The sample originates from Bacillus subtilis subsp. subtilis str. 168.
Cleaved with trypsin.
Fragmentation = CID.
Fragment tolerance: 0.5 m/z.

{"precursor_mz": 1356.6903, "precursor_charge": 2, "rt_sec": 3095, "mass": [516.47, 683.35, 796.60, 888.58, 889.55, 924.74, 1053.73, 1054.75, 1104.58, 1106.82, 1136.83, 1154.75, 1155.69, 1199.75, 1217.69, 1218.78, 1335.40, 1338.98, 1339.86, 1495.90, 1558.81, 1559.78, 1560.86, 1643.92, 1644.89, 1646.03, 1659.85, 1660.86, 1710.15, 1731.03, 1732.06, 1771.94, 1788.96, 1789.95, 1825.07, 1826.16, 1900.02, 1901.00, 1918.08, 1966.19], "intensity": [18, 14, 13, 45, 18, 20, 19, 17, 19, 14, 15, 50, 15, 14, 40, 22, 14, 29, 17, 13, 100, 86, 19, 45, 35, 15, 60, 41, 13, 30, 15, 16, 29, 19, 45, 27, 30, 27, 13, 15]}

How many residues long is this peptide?
It has 23 residues.

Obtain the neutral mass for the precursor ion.
Applying (m/z − 1.00728) × 2 yields 2711.366 Da.

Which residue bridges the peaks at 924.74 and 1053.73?
The spacing of 128.99 matches glutamate (E), whose residue mass is 129.04.

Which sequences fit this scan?
  KQIAELLQETPEDITDQEDLLDR - 99%

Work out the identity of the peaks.
516.47 [y4+], 683.35 [b6+], 796.60 [b7+], 888.58 [y7+], 889.55 [y7+ 13C], 924.74 [b8+], 1053.73 [b9+], 1104.58 [y9+], 1136.83 [b10-H2O+ or y19++], 1154.75 [b10+], 1155.69 [b10+ 13C], 1199.75 [y10-H2O+], 1217.69 [y10+], 1218.78 [y10+ 13C], 1495.90 [b13+], 1558.81 [y13+], 1559.78 [y13+ 13C], 1659.85 [y14+], 1660.86 [y14+ 13C], 1710.15 [b15+], 1771.94 [y15-NH3+], 1788.96 [y15+], 1789.95 [y15+ 13C], 1825.07 [b16+], 1826.16 [b16+ 13C]